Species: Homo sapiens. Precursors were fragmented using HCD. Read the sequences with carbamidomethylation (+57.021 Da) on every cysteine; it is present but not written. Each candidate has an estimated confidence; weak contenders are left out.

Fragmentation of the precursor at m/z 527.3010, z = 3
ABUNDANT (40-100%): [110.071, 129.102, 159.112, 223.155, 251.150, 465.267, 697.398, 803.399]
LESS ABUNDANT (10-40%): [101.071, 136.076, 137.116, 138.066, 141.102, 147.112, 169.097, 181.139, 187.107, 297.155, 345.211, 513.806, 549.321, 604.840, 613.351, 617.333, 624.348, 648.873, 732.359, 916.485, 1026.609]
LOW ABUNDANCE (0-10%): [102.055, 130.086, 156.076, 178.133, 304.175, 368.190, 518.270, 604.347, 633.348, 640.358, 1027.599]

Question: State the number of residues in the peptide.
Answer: Peptide length = 15 residues.

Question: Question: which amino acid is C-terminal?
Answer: That is lysine (K).

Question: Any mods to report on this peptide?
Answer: No, none.

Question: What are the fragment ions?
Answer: y1 (147.112), y3 (345.211), y9 (1026.609), y9 2+ (513.806), y10 2+ (549.321), y11 2+ (613.351), y12 2+ (648.873), y13 2+ (697.398), y13 3+ (465.267), b2 (187.107), y1-H2O (129.102), y1-NH3 (130.086), y11-H2O 2+ (604.347), y11-NH3 2+ (604.840), y12-NH3 2+ (640.358), b2-H2O (169.097), a2 (159.112), PAQ internal (297.155), PAQA internal (368.190), Imm-Q (101.071)

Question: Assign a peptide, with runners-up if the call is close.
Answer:
  SVPAQAPKRTQAPTK 99%